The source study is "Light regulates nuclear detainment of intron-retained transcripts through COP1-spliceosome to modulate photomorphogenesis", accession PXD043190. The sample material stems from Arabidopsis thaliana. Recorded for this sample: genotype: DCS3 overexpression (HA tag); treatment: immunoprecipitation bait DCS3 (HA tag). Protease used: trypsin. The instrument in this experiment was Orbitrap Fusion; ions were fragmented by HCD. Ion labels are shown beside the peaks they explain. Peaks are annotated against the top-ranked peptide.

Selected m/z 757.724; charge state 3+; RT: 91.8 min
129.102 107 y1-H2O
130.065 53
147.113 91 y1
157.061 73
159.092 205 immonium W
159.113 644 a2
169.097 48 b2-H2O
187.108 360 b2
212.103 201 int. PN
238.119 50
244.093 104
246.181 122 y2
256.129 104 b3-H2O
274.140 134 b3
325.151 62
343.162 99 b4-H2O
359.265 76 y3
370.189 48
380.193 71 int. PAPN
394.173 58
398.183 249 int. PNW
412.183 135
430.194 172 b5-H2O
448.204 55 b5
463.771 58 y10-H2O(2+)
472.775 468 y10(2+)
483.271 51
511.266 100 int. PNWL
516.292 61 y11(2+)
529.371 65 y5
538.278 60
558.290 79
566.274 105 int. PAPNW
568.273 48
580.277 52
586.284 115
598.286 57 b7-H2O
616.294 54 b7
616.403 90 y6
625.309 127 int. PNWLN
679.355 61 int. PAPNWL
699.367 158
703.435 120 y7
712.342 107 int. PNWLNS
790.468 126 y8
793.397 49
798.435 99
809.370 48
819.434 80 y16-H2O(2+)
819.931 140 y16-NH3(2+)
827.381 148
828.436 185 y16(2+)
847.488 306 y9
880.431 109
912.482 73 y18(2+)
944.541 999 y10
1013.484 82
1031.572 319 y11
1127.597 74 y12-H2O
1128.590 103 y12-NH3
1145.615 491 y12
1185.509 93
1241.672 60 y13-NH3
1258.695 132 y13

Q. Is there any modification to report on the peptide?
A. The answer is no.

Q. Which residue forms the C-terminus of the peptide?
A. Residue: lysine (K).

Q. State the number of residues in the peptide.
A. 23 residues in total.

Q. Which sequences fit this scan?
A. SVSSSPAPNWLNSPGSSSGLIVK (very high)

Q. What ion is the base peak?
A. The identity of the m/z 944.541 peak is y10: the last 10 residues (PGSSSGLIVK), charge 1+.

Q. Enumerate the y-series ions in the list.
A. y1, y2, y3, y5, y6, y7, y8, y9, y10, y11, y12, y13, y16 and y18.

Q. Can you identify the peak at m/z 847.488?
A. m/z 847.488 is labelled y9, which refers to the last 9 residues (GSSSGLIVK), charge 1+.

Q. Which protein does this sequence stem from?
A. KH domain-containing protein At4g26480 (At4g26480, Q0WLR1), residues 137 to 159; number of other genes with the same peptide: 1.